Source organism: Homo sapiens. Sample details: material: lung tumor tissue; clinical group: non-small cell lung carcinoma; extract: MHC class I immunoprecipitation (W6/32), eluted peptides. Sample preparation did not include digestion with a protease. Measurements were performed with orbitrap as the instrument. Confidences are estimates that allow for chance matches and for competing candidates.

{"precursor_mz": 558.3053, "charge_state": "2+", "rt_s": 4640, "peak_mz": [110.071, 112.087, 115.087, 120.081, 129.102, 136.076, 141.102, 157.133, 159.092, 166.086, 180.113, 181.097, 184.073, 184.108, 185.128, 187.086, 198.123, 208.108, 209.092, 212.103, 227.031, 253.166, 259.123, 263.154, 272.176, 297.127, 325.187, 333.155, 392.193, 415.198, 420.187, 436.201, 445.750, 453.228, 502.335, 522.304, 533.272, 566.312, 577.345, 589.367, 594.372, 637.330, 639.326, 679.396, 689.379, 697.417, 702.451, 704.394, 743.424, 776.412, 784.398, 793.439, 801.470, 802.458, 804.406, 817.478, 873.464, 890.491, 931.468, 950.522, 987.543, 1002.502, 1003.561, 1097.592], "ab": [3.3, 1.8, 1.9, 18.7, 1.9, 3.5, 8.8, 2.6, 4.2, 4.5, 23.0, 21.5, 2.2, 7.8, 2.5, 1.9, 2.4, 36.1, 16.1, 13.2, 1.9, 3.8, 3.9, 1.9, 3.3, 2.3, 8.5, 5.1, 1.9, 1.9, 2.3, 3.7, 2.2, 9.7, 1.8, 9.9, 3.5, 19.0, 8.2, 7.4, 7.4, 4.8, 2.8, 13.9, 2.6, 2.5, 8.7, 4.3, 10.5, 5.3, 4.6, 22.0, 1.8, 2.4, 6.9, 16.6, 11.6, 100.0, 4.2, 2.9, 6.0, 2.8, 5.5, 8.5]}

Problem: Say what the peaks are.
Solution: y1 +F (166.086) | y2 +M (297.127) | y3 +R (453.228) | y4 +L (566.312) | y5 +L (679.396) | y6 +N (793.439) | y7 +P (890.491) | y7^2 (445.750) | y8 +P (987.543) | b8 (950.522) | y3-NH3 (436.201) | y6-NH3 (776.412) | y7-NH3 (873.464) | b2-H2O (208.108) | b2-NH3 (209.092) | b4-NH3 (420.187) | b5-NH3 (533.272) | b7-H2O (801.470) | b7-NH3 (802.458) | a2 (198.123) | int. PN-CO (184.108) | int. PN (212.103) | int. PNL (325.187) | int. PNLLR (594.372) | immonium R-NH3 (112.087) | immonium F (120.081)

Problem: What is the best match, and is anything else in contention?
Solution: QPPNLLRMF (firm, 99%)
Likely also present: IAFFDVRTF (2+), giving b2 (185.128) | y4 (522.304) | y5 (637.330) | y6 (784.398) | y7 (931.468) | y8 (1002.502)